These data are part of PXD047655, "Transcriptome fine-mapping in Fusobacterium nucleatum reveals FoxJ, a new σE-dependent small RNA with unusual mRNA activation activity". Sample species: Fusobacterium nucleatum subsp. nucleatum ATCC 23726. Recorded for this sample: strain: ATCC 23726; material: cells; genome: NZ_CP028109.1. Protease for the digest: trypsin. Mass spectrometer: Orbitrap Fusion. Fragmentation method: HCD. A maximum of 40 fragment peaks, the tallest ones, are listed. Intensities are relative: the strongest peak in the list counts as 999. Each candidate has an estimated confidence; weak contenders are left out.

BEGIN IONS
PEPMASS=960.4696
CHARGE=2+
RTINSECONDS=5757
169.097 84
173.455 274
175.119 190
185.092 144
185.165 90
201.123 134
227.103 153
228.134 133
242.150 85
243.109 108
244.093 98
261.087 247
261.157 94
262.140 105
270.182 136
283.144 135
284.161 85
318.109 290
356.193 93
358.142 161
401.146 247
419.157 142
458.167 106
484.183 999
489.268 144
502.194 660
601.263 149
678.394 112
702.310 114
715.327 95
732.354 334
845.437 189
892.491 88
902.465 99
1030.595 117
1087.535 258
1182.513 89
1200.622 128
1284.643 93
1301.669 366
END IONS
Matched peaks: internal-TV 201.123 | internal-LN 228.134 | internal-QI 242.150 | internal-NQ 243.109 | internal-NE 244.093 | b(2) 261.087 | y(2) 262.140 | b(3) 318.109 | internal-LNQ 356.193 | b(4)-H2O 401.146 | b(4) 419.157 | y(4) 489.268 | b(5)-H2O 502.194 | b(6)-H2O 601.263 | b(7)-H2O 702.310 | y(6)-NH3 715.327 | y(6) 732.354 | y(7) 845.437 | y(9) 1087.535 | y(10) 1200.622 | y(11) 1301.669
Possible identities:
1. YN[Ammonia-loss]GTTVTLNQINENLDK 75%